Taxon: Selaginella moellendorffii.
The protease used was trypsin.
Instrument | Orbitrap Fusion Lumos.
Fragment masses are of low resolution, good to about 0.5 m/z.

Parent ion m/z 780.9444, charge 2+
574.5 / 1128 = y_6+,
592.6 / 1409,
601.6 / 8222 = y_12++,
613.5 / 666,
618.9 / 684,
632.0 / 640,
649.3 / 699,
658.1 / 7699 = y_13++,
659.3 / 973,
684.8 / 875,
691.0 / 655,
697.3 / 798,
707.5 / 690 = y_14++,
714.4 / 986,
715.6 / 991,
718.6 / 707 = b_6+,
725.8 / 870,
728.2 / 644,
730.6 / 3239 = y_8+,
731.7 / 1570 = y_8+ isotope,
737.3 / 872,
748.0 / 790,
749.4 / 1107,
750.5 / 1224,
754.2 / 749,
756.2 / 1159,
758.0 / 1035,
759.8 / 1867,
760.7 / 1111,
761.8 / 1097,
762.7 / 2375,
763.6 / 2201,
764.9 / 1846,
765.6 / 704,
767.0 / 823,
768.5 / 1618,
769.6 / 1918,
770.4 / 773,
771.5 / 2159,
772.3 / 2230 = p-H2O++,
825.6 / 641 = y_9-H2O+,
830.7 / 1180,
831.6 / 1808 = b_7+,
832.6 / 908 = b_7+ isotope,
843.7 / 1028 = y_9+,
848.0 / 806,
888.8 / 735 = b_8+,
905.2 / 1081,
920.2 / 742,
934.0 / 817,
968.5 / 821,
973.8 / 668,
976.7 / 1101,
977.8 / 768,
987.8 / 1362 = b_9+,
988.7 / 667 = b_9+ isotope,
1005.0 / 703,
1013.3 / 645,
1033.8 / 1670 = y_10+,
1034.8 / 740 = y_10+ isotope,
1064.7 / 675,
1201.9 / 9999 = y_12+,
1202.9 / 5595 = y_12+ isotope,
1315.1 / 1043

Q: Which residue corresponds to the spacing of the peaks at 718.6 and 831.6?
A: The residue mass of leucine or isoleucine (L/I) is 113.1, which matches the gap of 113.0.

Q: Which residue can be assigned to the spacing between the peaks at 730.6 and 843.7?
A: The residue matching the gap of 113.1 is leucine or isoleucine (L/I), residue mass 113.1.

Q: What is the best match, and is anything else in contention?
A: FVLPAW[+3.9949]LGVGAGLEK
Match probability: 85%

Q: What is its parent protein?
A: phosphoenolpyruvate carboxylase (SELMODRAFT_148941, D8RQ18), residues 873 to 887; the same sequence is also encoded elsewhere (other genes: 1).

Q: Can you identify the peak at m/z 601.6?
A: mz=601.6; ion=y_12++; description=the last 12 residues (PAWLGVGAGLEK), charge 2+

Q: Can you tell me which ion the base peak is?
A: The peak at m/z 1201.9 is y_12+: the last 12 residues (PAWLGVGAGLEK), charge 1+.